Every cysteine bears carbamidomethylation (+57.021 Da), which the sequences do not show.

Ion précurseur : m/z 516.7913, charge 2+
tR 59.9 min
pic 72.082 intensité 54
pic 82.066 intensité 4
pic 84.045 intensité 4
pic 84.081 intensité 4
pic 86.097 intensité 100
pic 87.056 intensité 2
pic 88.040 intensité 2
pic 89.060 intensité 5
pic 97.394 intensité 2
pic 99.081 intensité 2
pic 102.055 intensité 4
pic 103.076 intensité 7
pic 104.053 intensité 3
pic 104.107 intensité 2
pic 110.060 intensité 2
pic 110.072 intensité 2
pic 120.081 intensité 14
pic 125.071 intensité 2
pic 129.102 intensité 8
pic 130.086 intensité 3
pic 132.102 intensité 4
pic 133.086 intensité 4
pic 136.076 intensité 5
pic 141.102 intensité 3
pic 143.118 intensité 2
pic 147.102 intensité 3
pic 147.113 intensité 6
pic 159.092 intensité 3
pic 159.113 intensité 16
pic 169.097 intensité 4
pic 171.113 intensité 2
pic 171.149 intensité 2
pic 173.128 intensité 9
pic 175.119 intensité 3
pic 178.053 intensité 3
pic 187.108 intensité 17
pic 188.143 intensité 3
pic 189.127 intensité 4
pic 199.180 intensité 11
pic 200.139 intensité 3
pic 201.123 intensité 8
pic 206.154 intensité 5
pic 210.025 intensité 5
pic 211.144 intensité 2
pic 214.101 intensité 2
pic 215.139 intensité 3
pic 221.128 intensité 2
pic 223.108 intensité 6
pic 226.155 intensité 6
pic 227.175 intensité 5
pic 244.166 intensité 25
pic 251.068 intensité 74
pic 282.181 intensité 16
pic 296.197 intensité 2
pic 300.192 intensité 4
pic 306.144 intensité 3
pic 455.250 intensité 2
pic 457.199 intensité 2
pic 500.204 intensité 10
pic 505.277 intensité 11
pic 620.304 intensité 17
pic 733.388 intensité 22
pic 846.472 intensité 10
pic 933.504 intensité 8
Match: VSILDGGFPK (prob. 0.99)
Chemical formula: C48H77N11O14
Theoretical neutral mass: 1031.5651 Da
Precursor error: +2.8 ppm
Bond coverage: 7 of 9
Protein match: Rhodanese domain-containing protein (PLOB_00011392, A0ABN8NE67)
Residues: 120-129
Protein's organism: Porites lobata
Order not fixed by the main ion series: G6-F8
Assigned peaks:
72.082	imm V
84.081	imm K-17
86.097	imm L/I
88.040	imm D
120.081	imm F
129.102	y1-18
130.086	y1-17
147.113	y1
159.113	a2
169.097	b2-18
173.128	internal SI-28
187.108	b2
199.180	internal IL-28
201.123	internal SI
226.155	y2-18
227.175	internal IL
244.166	y2
282.181	b3-18
300.192	b3
505.277	y5
620.304	y6
733.388	y7
846.472	y8
933.504	y9

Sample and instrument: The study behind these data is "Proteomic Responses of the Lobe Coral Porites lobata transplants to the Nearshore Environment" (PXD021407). Sample origin: Porites lobata. Reciprocal transplant experiment with lobe coral colonies from a polluted nearshore site and a less polluted offshore site, testing whether the populations are locally adapted. Fragments of three colonies per population were back- or cross-transplanted for 30 days (4 origin-by-site treatments) and the coral host proteome was compared. Conditions of this sample: material: coral fragment; extract: host S9 post-mitochondrial protein fraction, tryptic digest. Proteins were cut into peptides with trypsin. The spectra come from Q Exactive, and fragmentation was by HCD.